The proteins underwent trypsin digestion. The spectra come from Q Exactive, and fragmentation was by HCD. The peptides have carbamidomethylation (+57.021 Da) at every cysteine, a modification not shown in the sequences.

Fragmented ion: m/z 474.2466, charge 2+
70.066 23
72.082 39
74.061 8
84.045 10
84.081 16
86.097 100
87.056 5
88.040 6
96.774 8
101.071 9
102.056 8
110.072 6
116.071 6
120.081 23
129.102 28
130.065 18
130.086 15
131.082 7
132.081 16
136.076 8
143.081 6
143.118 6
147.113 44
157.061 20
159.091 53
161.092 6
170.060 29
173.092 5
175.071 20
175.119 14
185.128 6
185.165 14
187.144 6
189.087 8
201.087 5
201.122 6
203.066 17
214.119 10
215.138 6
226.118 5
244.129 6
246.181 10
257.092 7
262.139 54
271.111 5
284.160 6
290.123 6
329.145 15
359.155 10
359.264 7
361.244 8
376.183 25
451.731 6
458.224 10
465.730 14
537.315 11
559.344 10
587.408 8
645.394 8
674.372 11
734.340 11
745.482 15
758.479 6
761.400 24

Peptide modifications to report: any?
Negative.

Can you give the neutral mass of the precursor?
Take the m/z, subtract 1.00728, multiply what remains by 2, and you get 946.479 Da.

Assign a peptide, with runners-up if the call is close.
WSDAELVK, probability 0.99

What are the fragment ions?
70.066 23 n/a
72.082 39 immonium V
74.061 8 n/a
84.045 10 immonium E-H2O
84.081 16 immonium K-NH3
86.097 100 immonium L/I
87.056 5 n/a
88.040 6 immonium D
96.774 8 n/a
101.071 9 n/a
102.056 8 immonium E
110.072 6 n/a
116.071 6 n/a
120.081 23 n/a
129.102 28 y1-H2O
130.065 18 n/a
130.086 15 y1-NH3
131.082 7 n/a
132.081 16 n/a
136.076 8 n/a
143.081 6 n/a
143.118 6 n/a
147.113 44 y1
157.061 20 n/a
159.091 53 immonium W
161.092 6 n/a
170.060 29 n/a
173.092 5 n/a
175.071 20 n/a
175.119 14 n/a
185.128 6 n/a
185.165 14 n/a
187.144 6 n/a
189.087 8 n/a
201.087 5 n/a
201.122 6 n/a
203.066 17 n/a
214.119 10 n/a
215.138 6 n/a
226.118 5 n/a
244.129 6 n/a
246.181 10 y2
257.092 7 n/a
262.139 54 n/a
271.111 5 n/a
284.160 6 n/a
290.123 6 n/a
329.145 15 n/a
359.155 10 n/a
359.264 7 y3
361.244 8 n/a
376.183 25 n/a
451.731 6 n/a
458.224 10 n/a
465.730 14 precursor-NH3²⁺
537.315 11 n/a
559.344 10 y5
587.408 8 n/a
645.394 8 n/a
674.372 11 y6
734.340 11 n/a
745.482 15 n/a
758.479 6 n/a
761.400 24 y7

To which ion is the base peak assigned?
m/z: 86.097 | Ion: immonium L/I | Description: the immonium ion of leucine or isoleucine

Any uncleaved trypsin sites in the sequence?
None.

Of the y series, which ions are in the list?
y1, y2, y3, y5, y6 and y7.

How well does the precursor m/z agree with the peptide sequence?
Error +2.8 ppm vs. calculated m/z 474.2453.